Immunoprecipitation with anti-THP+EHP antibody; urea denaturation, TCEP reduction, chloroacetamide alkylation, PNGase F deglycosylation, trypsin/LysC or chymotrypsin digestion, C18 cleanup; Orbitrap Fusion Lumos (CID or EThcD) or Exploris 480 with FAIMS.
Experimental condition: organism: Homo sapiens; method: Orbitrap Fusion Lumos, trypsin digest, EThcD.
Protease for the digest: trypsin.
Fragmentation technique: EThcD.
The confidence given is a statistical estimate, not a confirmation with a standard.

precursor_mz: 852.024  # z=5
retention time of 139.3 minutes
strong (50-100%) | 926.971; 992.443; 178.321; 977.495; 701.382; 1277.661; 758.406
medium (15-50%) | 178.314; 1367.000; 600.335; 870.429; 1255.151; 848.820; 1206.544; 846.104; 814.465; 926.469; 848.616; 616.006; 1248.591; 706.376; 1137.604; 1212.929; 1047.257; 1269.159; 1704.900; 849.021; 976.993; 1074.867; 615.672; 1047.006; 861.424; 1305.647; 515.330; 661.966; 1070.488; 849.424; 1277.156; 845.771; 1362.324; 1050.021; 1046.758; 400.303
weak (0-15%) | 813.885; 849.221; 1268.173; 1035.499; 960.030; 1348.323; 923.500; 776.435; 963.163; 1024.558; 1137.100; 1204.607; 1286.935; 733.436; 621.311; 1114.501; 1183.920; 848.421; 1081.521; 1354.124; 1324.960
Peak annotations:
c3: 400.303
c4: 515.330
b17 3+: 615.672
b17 3+ iso1: 616.006
z5: 621.311
y17 3+: 661.966
b20 3+: 706.376
c6: 733.436
b22 3+: 758.406
c14 2+: 776.435
precursor-H2O 5+: 848.421
precursor-NH3 5+: 848.616
precursor-NH3 5+ iso1: 848.820
precursor-NH3 5+ iso2: 849.021
precursor-NH3 5+ iso3: 849.221
c18 2+: 960.030
c27 3+: 963.163
y17 2+: 992.443
z9: 1035.499
y19 2+: 1070.488
c30 3+: 1074.867
b22 2+: 1137.100
b22 2+ iso1: 1137.604
c33 3+: 1183.920
y22 2+: 1206.544
c34 3+: 1212.929
c38 3+: 1367.000
Interpretation: RLIDFADPAHALTINPVGQSGVPFDTHYGDQAQSYIEGR 90%
Modified residues: none | Formula: C189H283N53O60 | Share of listed intensity explained: 38% | Backbone bonds with an ion: 13 of 38 | Observed mass: 4255.084 Da